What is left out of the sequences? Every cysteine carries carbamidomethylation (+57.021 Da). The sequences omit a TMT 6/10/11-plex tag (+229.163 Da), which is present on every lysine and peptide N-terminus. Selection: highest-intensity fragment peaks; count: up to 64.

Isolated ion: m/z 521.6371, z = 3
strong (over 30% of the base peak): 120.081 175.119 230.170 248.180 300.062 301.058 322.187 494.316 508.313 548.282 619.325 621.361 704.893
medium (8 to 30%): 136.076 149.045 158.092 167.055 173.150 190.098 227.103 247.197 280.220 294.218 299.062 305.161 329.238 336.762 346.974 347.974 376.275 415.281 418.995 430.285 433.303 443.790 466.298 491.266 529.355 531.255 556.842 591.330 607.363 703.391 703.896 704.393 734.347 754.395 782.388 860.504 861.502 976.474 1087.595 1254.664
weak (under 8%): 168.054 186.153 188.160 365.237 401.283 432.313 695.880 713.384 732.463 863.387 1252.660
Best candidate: KIEGEPEFR, 0.99
PTMs: only the fixed ones; Elemental formula: C65[13C]8H117N15[15N]2O20; Explained intensity: 43%; Backbone bonds with an ion: 8 of 8; From protein: Periostin (POSTN, Q15063); Position in protein: 704-712; Species: Homo sapiens; Order taken from the database: none
Peak assignments:
- 322.187: y2
- 230.170: cleaved tag
- 508.313: b5^2
- 175.119: y1
- 548.282: y4
- 621.361: b7^2
- 120.081: F immonium
- 415.281: b3^2
- 556.842: b6^2
- 734.347: y6
- 158.092: y1-NH3
- 443.790: b4^2
- 305.161: y2-NH3
- 294.218: b1^2
- 531.255: y4-NH3
- 976.474: y8
- 863.387: y7

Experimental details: Source species: Homo sapiens. Recorded for this sample: material: lung tissue; clinical group: never-smoker lung adenocarcinoma without EGFR or ALK alteration; extract: tryptic peptides, high-pH reversed-phase fraction, global proteome; fraction: 13. For digestion, trypsin was used. The mass spectrometer used was Q Exactive, with HCD as the fragmentation method.